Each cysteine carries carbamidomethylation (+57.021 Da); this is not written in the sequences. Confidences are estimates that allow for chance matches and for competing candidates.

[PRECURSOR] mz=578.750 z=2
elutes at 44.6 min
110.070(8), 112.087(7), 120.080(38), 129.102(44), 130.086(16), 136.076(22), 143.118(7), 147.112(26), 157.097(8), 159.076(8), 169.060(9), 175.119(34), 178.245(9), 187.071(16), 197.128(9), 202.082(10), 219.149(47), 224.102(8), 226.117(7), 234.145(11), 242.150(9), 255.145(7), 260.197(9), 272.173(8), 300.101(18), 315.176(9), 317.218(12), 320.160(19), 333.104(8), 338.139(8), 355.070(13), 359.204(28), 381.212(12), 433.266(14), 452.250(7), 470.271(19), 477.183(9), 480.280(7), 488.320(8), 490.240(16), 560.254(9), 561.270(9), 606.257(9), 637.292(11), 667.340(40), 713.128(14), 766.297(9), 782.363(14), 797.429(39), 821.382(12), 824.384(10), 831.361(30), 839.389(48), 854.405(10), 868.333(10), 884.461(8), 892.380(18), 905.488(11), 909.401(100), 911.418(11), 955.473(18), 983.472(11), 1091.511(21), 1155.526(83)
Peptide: EGMGDGGTAFSK
Chance of being right: 0.99
Modifications: none | Elemental formula: C47H73N13O19S | Bonds covered: 8 of 11 | Observed mass: 1155.485 Da | Order taken from the database: E1-G2, G6-T8
Peak identities: imm. F at 120.080 | y1-18 at 129.102 | y1-17 at 130.086 | y1 at 147.112 | a2 at 159.076 | b2-18 at 169.060 | b2 at 187.071 | y2 at 234.145 | b3-18 at 300.101 | internal TAF at 320.160 | y3 at 381.212 | y4 at 452.250 | y7 at 667.340 | y8 at 782.363 | y9-18 at 821.382 | y9 at 839.389

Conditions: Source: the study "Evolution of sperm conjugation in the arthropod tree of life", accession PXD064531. Conditions of this sample: organism: Cuerna striata; material: spermatostyles (pooled from several males); extract: SDS-PAGE gel slice, in-gel tryptic digest; fraction: gel slice 2. Enzyme: trypsin. Instrument | Orbitrap Fusion Lumos.